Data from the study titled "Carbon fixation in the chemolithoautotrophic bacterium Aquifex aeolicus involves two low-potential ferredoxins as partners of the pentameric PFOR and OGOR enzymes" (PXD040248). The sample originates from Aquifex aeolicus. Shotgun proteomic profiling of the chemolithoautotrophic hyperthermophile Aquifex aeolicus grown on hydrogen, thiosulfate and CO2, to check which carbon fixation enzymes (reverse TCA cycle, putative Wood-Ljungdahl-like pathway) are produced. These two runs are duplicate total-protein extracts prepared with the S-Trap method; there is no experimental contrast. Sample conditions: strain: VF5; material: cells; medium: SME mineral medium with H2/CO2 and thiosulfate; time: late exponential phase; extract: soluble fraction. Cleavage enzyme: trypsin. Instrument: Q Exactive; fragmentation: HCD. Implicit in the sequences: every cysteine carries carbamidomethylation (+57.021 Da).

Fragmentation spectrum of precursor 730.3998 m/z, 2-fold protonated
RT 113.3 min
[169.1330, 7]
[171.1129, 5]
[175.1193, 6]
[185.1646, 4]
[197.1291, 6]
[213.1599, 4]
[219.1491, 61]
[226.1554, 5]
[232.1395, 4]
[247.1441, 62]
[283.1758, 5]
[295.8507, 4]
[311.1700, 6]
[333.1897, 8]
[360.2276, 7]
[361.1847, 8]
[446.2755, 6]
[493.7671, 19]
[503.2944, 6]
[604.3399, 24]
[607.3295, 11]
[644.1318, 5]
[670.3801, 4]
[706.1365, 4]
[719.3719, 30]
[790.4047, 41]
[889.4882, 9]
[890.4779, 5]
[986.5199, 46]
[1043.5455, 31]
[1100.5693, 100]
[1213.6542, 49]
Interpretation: FVIGGPVADTGLTGR, probability 0.99
Modifications: none; Formula: C65H106N18O20; Mass error: +1.3 ppm; Backbone bonds with an ion: 12 of 14; Organism: Aquifex aeolicus
Annotated peaks: y1 +R at 175.1193, y2 +G at 232.1395, y3 +T at 333.1897, y4 +L at 446.2755, y5 +G at 503.2944, y6 +T at 604.3399, y7 +D at 719.3719, y8 +A at 790.4047, y10 +PV at 986.5199, y10 2+ at 493.7671, y11 +G at 1043.5455, y12 +G at 1100.5693, y13 +I at 1213.6542, y13 2+ at 607.3295, b2 +FV at 247.1441, b3 +I at 360.2276, a2 at 219.1491, internal-PV-CO at 169.1330, internal-IG at 171.1129, internal-VI-CO at 185.1646, internal-PV at 197.1291, internal-VI at 213.1599, internal-GGPV at 311.1700